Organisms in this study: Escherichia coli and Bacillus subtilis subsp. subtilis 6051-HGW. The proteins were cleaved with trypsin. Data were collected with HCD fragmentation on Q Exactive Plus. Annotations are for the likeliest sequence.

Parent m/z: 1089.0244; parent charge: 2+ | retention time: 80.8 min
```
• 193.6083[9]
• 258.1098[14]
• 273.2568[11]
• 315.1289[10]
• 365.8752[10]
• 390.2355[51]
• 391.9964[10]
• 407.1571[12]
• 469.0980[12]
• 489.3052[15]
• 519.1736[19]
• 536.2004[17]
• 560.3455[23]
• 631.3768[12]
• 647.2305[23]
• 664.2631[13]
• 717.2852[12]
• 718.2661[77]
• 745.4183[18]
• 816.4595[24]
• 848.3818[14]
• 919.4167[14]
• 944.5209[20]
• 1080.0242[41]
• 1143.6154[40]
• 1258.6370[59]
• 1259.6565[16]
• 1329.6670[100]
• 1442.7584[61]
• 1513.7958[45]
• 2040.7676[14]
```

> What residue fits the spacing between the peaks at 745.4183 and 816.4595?
Taking the difference yields 71.0412, in agreement with alanine (A), residue mass 71.0371.

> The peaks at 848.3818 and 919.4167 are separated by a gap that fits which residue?
The observed gap, 71.0349, agrees with the residue mass of alanine (A), 71.0371.

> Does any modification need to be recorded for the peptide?
No reportable modification.

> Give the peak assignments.
390.2355 is y4; 489.3052 is y5 +V; 560.3455 is y6 +A; 631.3768 is y7 +A; 745.4183 is y8 +N; 816.4595 is y9 +A; 944.5209 is y10 +Q; 1143.6154 is y12 +AQ; 1258.6370 is y13 +D; 1329.6670 is y14 +A; 1442.7584 is y15 +L; 1513.7958 is y16 +A; 258.1098 is b2 +QE; 536.2004 is b4 +YD; 664.2631 is b5 +Q; 848.3818 is b7 +AL; 919.4167 is b8 +A; 519.1736 is b4-NH3; 647.2305 is b5-NH3; 717.2852 is b6-H2O; 718.2661 is b6-NH3; 1080.0242 is p-H2O^2; 315.1289 is int(DQA); 407.1571 is int(YDQ)

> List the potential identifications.
QEYDQALADAQQANAAVTAAK (prob. 99%)